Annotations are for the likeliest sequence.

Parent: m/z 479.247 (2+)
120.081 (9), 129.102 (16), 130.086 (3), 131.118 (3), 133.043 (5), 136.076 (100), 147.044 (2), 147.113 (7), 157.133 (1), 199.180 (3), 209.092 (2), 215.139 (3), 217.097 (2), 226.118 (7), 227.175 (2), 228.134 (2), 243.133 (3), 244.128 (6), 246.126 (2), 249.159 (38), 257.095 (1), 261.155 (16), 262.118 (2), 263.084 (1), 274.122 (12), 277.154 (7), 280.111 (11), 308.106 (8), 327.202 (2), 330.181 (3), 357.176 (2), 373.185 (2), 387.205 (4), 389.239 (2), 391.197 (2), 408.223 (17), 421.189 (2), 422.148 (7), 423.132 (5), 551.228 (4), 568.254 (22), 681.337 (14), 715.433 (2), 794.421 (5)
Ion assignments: 147.113 is y1; 261.155 is y2; 408.223 is y3; 568.254 is y4; 681.337 is y5; 794.421 is y6; 277.154 is b2; 129.102 is y1-H2O; 130.086 is y1-NH3; 244.128 is y2-NH3; 391.197 is y3-NH3; 551.228 is y4-NH3; 249.159 is a2; 199.180 is LI-CO internal; 227.175 is LI internal; 246.126 is IC(+57.02)-CO internal; 262.118 is FN internal; 274.122 is IC(+57.02) internal; 280.111 is C(+57.02)F-CO internal; 308.106 is C(+57.02)F internal; 387.205 is LIC(+57.02) internal; 421.189 is IC(+57.02)F internal; 422.148 is C(+57.02)FN internal; 120.081 is imm F; 133.043 is imm C(cam); 136.076 is imm Y
Peptide call: YLIC(+57.02)FNK (0.99)
Chemical formula: C45H68N10O11S
Matched intensity: 87%
Bond coverage: 6 of 6
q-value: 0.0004
Order taken from the database: none

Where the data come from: Peptides were produced with trypsin as the protease. The experiment used Orbitrap Fusion as its mass spectrometer.